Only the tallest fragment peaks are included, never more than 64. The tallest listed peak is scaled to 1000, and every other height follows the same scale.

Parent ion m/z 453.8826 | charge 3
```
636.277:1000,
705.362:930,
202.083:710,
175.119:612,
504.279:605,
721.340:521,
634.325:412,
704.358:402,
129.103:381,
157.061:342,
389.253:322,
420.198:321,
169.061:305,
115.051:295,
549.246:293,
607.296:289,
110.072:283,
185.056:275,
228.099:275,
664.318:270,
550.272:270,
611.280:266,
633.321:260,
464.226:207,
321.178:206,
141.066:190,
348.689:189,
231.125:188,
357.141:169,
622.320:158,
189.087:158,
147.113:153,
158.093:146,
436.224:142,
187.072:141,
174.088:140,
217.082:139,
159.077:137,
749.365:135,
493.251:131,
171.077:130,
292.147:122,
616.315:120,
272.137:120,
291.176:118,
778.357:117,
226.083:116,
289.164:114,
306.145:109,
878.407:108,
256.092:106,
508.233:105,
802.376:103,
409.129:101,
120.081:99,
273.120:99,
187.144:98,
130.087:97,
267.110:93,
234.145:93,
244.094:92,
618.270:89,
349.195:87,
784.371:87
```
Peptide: N(+0.98)TKHEISEMNR (95%)
Modifications: deamidation on N1 | Calculated mass: 1358.6249 Da | Matched intensity: 28% | Bond coverage: 9 of 10 | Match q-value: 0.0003 | Protein: Keratin, type II cytoskeletal 5 (KRT5, P13647) | Species: Homo sapiens
Annotated peaks: 636.277 (y5), 175.119 (y1), 420.198 (y3), 549.246 (y4), 110.072 (H immonium), 611.280 (b5), 464.226 (b4-H2O), 189.087 (a2), 158.093 (y1-NH3), 217.082 (b2), 749.365 (y6), 272.137 (y2-NH3), 289.164 (y2), 306.145 (b5++), 878.407 (y7), 508.233 (y8++), 618.270 (y5-H2O)

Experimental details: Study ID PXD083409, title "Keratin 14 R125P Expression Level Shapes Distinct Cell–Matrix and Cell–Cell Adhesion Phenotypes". Source organism: Homo sapiens. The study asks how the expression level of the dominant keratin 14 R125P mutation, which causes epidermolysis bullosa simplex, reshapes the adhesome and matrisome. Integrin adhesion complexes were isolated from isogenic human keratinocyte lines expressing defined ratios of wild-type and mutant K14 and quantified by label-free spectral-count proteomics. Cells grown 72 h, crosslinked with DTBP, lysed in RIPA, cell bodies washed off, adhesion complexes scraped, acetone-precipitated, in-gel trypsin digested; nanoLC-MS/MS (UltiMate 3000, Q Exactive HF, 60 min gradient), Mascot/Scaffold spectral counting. Recorded for this sample: material: integrin adhesion complexes from keratinocytes; time: 72 h culture; extract: DTBP-crosslinked integrin adhesion complex isolation, in-gel trypsin digestion. Proteins were subjected to digestion with trypsin. MS used: Q Exactive HF.